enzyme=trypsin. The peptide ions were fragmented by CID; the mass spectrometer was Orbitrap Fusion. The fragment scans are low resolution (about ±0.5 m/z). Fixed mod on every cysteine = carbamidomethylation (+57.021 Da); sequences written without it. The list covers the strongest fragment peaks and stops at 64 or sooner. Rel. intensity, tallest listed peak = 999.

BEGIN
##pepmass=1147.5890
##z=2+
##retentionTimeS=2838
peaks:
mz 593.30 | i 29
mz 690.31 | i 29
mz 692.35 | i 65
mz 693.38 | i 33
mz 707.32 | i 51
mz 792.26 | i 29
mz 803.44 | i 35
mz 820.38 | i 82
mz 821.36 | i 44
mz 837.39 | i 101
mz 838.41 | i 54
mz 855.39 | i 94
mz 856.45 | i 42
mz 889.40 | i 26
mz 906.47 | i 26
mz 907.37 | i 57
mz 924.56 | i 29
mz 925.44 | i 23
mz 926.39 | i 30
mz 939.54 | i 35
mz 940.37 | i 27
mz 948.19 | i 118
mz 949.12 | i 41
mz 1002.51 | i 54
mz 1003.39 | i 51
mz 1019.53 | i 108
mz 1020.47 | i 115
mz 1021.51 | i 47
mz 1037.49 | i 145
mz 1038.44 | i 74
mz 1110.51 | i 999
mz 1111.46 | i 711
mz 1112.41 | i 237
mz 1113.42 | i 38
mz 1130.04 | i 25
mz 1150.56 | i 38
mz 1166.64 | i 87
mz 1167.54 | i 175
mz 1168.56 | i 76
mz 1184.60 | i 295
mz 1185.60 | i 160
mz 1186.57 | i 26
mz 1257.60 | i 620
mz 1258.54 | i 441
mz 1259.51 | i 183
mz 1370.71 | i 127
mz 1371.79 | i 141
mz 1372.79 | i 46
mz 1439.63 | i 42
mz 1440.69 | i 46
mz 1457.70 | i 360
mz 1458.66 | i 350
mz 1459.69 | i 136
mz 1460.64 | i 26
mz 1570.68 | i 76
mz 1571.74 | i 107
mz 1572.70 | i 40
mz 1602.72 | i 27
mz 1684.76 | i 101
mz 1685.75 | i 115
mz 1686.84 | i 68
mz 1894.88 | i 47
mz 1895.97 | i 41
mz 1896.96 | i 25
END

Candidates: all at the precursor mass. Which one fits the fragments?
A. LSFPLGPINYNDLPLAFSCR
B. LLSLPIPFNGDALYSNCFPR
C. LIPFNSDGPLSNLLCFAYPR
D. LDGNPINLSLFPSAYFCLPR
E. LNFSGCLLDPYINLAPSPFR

LDGNPINLSLFPSAYFCLPR, listed as D. A count of matched b and y ions gives 3 for A, 3 for B, 2 for C, 17 for D and 2 for E.

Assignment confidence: 0.99
Fragment ions: y9 at 1110.51, y9 13C at 1111.46, y10 at 1257.60, y10 13C at 1258.54, y12 at 1457.70, y12 13C at 1458.66, b11 at 1184.60, b11-NH3 at 1167.54, b11 13C at 1185.60, b10 at 1037.49, y11 at 1370.71, y16++ at 948.19, b10-NH3 at 1020.47, y14 13C at 1685.75, b10-H2O at 1019.53, b8 at 837.39, y14 at 1684.76, y6 at 855.39, b11-H2O at 1166.64, b8-NH3 at 820.38, b11-NH3 13C at 1168.56, y13 at 1570.68, b10 13C at 1038.44, y5 at 692.35, b9-NH3 at 907.37, b7-NH3 at 707.32, y16 at 1894.88, b10-NH3 13C at 1021.51, y12-NH3 at 1440.69, b8-NH3 13C at 821.36, y6 13C at 856.45, y16 13C at 1895.97, y5 13C at 693.38, y7 at 926.39, b9 at 924.56, b6-NH3 at 593.30, b15 at 1602.72, b9-H2O at 906.47